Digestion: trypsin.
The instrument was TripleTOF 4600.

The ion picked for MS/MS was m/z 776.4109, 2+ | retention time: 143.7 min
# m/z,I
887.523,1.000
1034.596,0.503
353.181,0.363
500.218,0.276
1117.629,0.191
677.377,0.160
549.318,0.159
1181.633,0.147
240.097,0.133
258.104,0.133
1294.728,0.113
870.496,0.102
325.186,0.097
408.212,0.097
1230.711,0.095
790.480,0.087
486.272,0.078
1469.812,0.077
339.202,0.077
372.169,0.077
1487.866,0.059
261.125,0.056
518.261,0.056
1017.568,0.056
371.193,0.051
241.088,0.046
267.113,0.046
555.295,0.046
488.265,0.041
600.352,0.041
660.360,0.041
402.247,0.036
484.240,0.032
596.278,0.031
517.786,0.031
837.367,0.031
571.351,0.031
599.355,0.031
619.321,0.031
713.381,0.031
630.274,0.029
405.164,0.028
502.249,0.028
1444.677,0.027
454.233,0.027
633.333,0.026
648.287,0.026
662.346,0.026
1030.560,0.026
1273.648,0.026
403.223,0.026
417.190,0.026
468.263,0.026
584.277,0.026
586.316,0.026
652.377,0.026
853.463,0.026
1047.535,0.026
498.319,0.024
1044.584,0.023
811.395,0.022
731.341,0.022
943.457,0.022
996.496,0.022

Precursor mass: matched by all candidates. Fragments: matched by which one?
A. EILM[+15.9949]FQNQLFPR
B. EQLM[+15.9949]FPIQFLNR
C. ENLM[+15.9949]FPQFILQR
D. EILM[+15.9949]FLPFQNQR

Selected: B, EQLM[+15.9949]FPIQFLNR.

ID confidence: firm
Marked peaks: 402.247 = y3 +LNR; 549.318 = y4 +F; 677.377 = y5 +Q; 887.523 = y7 +PI; 1034.596 = y8 +F; 517.786 = y8(2+); 1181.633 = y9 +M[+15.9949]; 1294.728 = y10 +L; 258.104 = b2 +EQ; 371.193 = b3 +L; 660.360 = y5-NH3; 870.496 = y7-NH3; 1017.568 = y8-NH3; 1117.629 = y9-CH4SO; 1230.711 = y10-CH4SO; 240.097 = b2-H2O; 241.088 = b2-NH3; 353.181 = b3-H2O; 454.233 = b4-CH4SO; 500.218 = b4-H2O; 339.202 = int(PIQ); 486.272 = int(FPIQ); 599.355 = int(PIQFL)